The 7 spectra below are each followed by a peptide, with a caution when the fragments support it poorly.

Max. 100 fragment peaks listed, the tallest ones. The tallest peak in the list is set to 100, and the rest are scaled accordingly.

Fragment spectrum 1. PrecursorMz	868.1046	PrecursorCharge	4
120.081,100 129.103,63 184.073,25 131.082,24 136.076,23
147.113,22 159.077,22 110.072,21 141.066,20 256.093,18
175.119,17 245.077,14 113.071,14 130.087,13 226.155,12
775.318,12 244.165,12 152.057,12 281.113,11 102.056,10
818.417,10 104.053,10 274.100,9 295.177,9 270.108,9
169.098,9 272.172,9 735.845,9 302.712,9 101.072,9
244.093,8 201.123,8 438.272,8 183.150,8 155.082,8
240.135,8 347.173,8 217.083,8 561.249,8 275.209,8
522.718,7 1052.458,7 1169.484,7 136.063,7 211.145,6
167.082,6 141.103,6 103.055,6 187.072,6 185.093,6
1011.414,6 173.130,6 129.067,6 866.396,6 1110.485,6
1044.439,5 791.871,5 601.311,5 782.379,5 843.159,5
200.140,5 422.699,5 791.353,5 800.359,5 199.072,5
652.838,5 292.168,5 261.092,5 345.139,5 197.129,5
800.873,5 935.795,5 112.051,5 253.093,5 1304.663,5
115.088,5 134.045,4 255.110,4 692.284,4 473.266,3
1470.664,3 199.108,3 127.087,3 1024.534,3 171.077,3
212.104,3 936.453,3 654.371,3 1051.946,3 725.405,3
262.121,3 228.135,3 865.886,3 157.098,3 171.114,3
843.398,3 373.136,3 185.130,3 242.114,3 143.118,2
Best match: GTDASNLHDEEVGADEMEFS[Phospho]DDEKEAEYKK with an M+1 precursor
Confidence: 90%
Formula: C140H211N36O63PS
Precursor neutral mass: 3468.389 Da (M+1 peak)
Order not shown by the fragments: G1-T2, S5-E11, V12-D22, E23-E27
Explained peaks:
102.056	immonium E
104.053	immonium M
110.072	immonium H
120.081	immonium F
129.103	y1-H2O
130.087	y1-NH3
131.082	a2
136.076	immonium Y
141.066	b2-H2O
147.113	y1
159.077	b2
228.135	int(VGA)
244.093	int(GAD)
256.093	b3-H2O
274.100	b3
275.209	y2
345.139	b4
373.136	int(GADE)
438.272	y3
735.845	y12-H3PO4²⁺
800.359	y13-H3PO4²⁺
865.886	y14-H3PO4²⁺
1024.534	y8
1051.946	y18-H3PO4²⁺
1169.484	b11
1470.664	y12-H3PO4

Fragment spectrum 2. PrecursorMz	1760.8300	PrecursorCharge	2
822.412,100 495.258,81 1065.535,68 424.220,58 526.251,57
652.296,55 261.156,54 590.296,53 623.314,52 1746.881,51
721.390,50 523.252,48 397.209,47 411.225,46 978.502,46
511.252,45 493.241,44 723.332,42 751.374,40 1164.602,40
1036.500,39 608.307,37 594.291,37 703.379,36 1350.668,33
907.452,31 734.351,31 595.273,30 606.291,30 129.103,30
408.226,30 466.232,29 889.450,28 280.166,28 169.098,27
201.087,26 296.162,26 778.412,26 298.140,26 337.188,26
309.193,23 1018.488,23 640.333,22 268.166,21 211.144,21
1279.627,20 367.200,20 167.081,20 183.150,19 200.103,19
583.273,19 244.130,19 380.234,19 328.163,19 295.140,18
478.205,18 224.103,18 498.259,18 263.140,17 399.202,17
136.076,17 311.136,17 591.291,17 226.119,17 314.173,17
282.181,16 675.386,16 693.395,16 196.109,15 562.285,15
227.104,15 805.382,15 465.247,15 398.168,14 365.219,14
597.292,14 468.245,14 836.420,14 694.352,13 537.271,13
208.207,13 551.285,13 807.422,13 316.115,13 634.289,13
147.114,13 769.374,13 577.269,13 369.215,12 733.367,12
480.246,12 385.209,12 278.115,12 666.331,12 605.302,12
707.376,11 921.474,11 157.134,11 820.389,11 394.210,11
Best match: EAIAGS[Phospho]PLGEEPAIESAAPEAVADVSGVAQQAYNK with an M+1 precursor
Confidence: 98%
Formula: C148H236N39O58P
Precursor neutral mass: 3519.645 Da (M+1 peak)
Order not shown by the fragments: E1-A2, G5-A18, P19-V22
Explained peaks:
129.103	y1-H2O
136.076	immonium Y
147.114	y1
169.098	int(PA)
183.150	int(PL-CO)
200.103	int(AQ)
201.087	b2
211.144	int(PL)
227.104	int(EP)
244.130	y2-NH3
261.156	y2
268.166	int(PLG)
278.115	int(YN)
282.181	int(PAI)
296.162	b3-H2O
298.140	int(EPA)
314.173	b3
316.115	int(GEE)
328.163	int(AQQ)
367.200	b4-H2O
385.209	b4
397.209	int(PLGE)
399.202	int(AQQA)
411.225	int(EPAI)
424.220	y3
468.245	int(PEAVA)
495.258	y4
498.259	int(PAIES)
511.252	b6-H3PO4
526.251	int(PLGEE)
583.273	int(PEAVAD)
606.291	y5-NH3
608.307	b7-H3PO4
623.314	y5
721.390	b8-H3PO4
734.351	y6-NH3
751.374	y6
778.412	b9-H3PO4
805.382	y7-NH3
822.412	y7
907.452	b10-H3PO4
921.474	y8
978.502	y9
1036.500	b11-H3PO4
1065.535	y10
1164.602	y11
1279.627	y12
1350.668	y13
1746.881	y17

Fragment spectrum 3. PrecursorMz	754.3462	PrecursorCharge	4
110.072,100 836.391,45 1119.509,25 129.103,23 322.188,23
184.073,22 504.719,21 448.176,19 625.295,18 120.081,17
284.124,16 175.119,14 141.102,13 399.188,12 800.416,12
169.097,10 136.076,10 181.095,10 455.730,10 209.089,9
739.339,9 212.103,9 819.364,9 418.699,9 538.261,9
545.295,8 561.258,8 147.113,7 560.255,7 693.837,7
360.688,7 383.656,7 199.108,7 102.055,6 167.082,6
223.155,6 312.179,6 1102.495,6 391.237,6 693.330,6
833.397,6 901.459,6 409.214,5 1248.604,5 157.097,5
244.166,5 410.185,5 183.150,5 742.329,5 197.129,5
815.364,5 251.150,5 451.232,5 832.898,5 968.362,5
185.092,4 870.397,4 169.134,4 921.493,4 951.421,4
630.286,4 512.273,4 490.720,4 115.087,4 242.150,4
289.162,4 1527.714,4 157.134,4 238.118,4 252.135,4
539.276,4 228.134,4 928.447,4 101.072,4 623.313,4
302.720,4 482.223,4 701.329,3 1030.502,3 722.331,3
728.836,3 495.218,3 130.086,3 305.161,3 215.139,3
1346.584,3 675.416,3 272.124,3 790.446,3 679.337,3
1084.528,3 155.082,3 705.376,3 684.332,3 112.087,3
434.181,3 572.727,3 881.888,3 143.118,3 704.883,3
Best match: EPAPSYRQS[Phospho]FDTLAHIPADPNSSEFR with an M+2 precursor
Confidence: 35%
Alternatives: EPAPSYRQSFDT[Phospho]LAHIPADPNSSEFR with an M+2 precursor [25%]; EPAPS[Phospho]YRQSFDTLAHIPADPNSSEFR with an M+2 precursor [15%]; EPAPSY[Phospho]RQSFDTLAHIPADPNSSEFR with an M+2 precursor [10%]
Positional isomers that this scan does not fully resolve.
Precursor neutral mass: 3013.356 Da (M+2 peak)
Explained peaks (first sequence):
101.072	immonium Q
102.055	a1
110.072	immonium H
112.087	immonium R-NH3
120.081	immonium F
136.076	immonium Y
141.102	int(PA-CO)
157.097	int(PS-CO)
167.082	int(PS-H2O)
169.097	int(PA)
175.119	y1
185.092	int(PS)
197.129	int(TL-H2O)
199.108	a2
212.103	int(PN)
215.139	int(TL)
223.155	int(HI-CO)
251.150	int(HI)
284.124	int(PAD)
305.161	y2-NH3
322.188	y2
410.185	y7-NH3²⁺
418.699	y7²⁺
451.232	y3
482.223	b5
495.218	int(PADPN)
538.261	y4
560.255	y10²⁺
625.295	y5
739.339	y6
819.364	y7-NH3
836.391	y7
881.888	b15-H2O²⁺
951.421	y8
1119.509	y10

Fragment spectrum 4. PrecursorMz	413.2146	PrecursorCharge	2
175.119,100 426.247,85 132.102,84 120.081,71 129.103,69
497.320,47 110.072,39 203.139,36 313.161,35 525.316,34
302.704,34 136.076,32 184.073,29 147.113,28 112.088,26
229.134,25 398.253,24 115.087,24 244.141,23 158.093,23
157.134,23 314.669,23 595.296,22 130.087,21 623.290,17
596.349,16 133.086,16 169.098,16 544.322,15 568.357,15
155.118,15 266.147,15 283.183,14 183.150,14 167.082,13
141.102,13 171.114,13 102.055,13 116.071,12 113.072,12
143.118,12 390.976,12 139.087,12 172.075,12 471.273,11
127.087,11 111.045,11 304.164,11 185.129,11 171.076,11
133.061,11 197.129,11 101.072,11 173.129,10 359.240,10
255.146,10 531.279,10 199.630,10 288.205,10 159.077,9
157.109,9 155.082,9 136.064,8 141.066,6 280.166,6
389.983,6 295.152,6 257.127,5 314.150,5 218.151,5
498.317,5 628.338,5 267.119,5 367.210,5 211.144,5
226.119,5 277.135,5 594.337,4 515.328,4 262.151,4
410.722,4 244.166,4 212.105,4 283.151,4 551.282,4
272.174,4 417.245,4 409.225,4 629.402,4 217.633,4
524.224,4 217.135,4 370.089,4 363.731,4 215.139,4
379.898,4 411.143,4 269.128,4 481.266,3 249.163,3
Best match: RSS[Phospho]IVAL
Confidence: 95%
Formula: C32H61N10O13P
Precursor error: -1.3 ppm
Precursor neutral mass: 824.415 Da
Specificity: one end was not made by the enzyme
Order not shown by the fragments: R1-S2
Explained peaks:
112.088	immonium R-NH3
132.102	y1
185.129	y2-H2O
203.139	y2
244.141	b2
313.161	b3-H3PO4
411.143	b3
426.247	b4-H3PO4
524.224	b4
525.316	b5-H3PO4
595.296	a5
596.349	b6-H3PO4
623.290	b5

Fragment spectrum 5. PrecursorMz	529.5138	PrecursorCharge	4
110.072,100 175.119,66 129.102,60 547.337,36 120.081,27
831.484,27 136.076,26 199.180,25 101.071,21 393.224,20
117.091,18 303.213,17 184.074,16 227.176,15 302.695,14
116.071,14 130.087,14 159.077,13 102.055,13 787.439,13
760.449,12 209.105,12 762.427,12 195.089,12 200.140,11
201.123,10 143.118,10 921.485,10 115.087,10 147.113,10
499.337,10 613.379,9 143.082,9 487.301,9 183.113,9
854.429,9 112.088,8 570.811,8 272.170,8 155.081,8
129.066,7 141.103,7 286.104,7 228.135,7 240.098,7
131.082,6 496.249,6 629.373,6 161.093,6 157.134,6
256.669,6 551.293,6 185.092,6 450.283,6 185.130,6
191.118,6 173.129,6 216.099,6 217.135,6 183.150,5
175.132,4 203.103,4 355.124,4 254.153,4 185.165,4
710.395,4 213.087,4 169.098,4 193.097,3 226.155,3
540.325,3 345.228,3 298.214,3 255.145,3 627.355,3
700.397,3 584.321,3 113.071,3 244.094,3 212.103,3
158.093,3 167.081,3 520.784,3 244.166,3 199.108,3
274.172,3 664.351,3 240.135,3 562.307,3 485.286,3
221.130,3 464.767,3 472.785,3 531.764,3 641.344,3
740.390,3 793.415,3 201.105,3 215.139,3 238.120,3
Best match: HALAPMATT[Phospho]PDRPTSPSKR with an M+1 precursor
Confidence: 20%
Alternatives: HALAPMAT[Phospho]TPDRPTSPSKR with an M+1 precursor [10%]
Positional isomers that this scan does not fully resolve.
Precursor neutral mass: 2114.026 Da (M+1 peak)
Explained peaks (first sequence):
110.072	immonium H
112.088	immonium R-NH3
158.093	y1-NH3
175.119	y1
209.105	b2
303.213	y2
393.224	b4
464.767	y8²⁺
487.301	y4
562.307	y10-NH3²⁺
570.811	y10²⁺
793.415	b8
921.485	b18-H3PO4²⁺

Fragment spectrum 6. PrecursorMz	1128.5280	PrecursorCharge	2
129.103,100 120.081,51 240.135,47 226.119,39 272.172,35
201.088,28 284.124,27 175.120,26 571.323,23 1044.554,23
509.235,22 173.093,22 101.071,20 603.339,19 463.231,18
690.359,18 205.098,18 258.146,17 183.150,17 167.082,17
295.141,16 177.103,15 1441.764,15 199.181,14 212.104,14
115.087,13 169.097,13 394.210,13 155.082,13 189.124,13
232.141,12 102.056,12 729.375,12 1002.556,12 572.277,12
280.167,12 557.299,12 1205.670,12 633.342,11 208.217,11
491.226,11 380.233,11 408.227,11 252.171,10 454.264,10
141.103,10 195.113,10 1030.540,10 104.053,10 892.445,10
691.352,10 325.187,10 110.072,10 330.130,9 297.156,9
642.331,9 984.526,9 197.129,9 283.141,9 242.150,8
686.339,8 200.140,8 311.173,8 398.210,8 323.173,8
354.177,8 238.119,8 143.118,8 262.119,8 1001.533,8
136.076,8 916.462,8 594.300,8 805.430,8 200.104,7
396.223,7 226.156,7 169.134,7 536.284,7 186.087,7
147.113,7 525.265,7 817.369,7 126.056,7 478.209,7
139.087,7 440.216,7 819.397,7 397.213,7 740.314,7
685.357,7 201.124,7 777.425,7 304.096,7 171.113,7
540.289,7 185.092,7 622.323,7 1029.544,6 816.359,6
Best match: APQGLSISSPIMT[Phospho]PMSGTFPR with an M+1 precursor
Confidence: 40%
Alternatives: APQGLSISS[Phospho]PIMTPMSGTFPR with an M+1 precursor [5%]
Positional isomers that this scan does not fully resolve.
Precursor neutral mass: 2255.041 Da (M+1 peak)
Explained peaks (first sequence):
101.071	immonium Q
104.053	immonium M
120.081	immonium F
141.103	a2
169.097	b2
175.120	y1
272.172	y2
297.156	b3
354.177	b4
536.284	b6-H2O
892.445	y8

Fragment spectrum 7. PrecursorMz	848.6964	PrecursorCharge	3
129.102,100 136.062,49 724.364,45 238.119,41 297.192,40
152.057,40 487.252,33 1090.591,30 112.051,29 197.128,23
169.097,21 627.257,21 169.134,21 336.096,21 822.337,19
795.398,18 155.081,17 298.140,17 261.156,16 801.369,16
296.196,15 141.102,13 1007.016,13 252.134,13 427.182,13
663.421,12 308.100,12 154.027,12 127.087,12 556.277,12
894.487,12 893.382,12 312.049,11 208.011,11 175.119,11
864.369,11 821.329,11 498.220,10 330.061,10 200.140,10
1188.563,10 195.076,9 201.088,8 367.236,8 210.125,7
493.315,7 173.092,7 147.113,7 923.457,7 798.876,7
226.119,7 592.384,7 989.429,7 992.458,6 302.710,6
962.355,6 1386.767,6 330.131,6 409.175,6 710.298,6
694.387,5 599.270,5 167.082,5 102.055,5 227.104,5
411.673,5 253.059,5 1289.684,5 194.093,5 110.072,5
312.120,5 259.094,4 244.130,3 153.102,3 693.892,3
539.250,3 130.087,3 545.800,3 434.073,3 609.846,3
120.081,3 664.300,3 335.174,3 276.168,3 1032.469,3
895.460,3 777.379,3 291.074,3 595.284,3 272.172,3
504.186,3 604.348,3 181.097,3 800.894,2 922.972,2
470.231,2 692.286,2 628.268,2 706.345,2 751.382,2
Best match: T[Phospho]AT[Phospho]PAEEAEPAKPVVAPAS[Phospho]PENK
Confidence: 98%
Formula: C100H165N26O45P3
Precursor error: +1.5 ppm
Precursor neutral mass: 2543.067 Da
Order not shown by the fragments: T1-A2, P4-K12, P13-V14, P17-S19, P20-E21
Explained peaks:
102.055	immonium E
129.102	y1-H2O
130.087	y1-NH3
147.113	y1
154.027	a1
155.081	b2-H3PO4
244.130	y4²⁺
253.059	b2
261.156	y2
296.196	int(PVV)
297.192	int(PAK)
298.140	int(PAE)
312.120	int(AEE-H2O)
330.131	int(AEE)
336.096	b3-H3PO4
367.236	int(PVVA)
411.673	y7²⁺
427.182	int(PAEE)
434.073	b3
470.231	y4-NH3
487.252	y4
493.315	int(PAKPV)
498.220	int(PAEEA)
504.186	b5-H3PO4
545.800	y11-H3PO4²⁺
556.277	y5-H3PO4
592.384	int(PAKPVV)
609.846	y12-H3PO4²⁺
693.892	y14-H3PO4²⁺
724.364	y7-H3PO4
795.398	y8-H3PO4
822.337	y7
893.382	y8
922.972	y18-H3PO4²⁺
962.355	b9-H3PO4
992.458	y9
1007.016	y20-H3PO4²⁺
1090.591	y11-H3PO4
1188.563	y11
1386.767	y14-H3PO4

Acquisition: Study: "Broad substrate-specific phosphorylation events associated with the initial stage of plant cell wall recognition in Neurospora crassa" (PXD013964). Sampled organism(s): Neurospora crassa. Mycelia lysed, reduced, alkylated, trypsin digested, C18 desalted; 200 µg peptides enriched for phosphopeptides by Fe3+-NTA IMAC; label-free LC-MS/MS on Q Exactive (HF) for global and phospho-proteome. Peptides were generated by digestion with trypsin.